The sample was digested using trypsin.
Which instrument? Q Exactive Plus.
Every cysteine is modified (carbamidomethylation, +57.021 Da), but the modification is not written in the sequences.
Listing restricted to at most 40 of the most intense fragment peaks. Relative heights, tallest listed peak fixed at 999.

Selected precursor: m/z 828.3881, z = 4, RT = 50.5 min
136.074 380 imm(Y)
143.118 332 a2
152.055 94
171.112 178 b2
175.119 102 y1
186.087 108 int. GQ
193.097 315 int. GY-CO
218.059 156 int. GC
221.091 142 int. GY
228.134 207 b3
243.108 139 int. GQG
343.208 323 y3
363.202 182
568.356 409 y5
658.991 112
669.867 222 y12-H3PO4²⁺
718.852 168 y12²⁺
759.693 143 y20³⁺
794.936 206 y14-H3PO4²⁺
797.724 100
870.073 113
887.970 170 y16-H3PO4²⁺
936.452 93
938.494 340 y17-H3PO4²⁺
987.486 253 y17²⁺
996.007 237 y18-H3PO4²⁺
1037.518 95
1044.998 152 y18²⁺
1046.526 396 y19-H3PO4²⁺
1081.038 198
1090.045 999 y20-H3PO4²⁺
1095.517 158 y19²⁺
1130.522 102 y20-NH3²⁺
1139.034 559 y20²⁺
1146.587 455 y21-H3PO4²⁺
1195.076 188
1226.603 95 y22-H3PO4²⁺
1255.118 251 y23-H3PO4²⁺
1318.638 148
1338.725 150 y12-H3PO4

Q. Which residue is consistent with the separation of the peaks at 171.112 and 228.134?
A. The gap is 57.022, which matches glycine (G), residue mass 57.021.

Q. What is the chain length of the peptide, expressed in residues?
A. 31 residues.

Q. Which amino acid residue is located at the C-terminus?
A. Arginine [R].

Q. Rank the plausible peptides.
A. GIGYGQGAGCLSTDTGEHLGLQFQQS(ph)PKPAR 0.99

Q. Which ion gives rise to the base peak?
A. Peak at m/z 1090.045, assigned y20-H3PO4²⁺: the last 20 residues (STDTGEHLGLQFQQSPKPAR), charge 2+ after loss of phosphoric acid.

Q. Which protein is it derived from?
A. Cysteine and glycine-rich protein 3 (CSRP3, P50461), residues 70 to 100.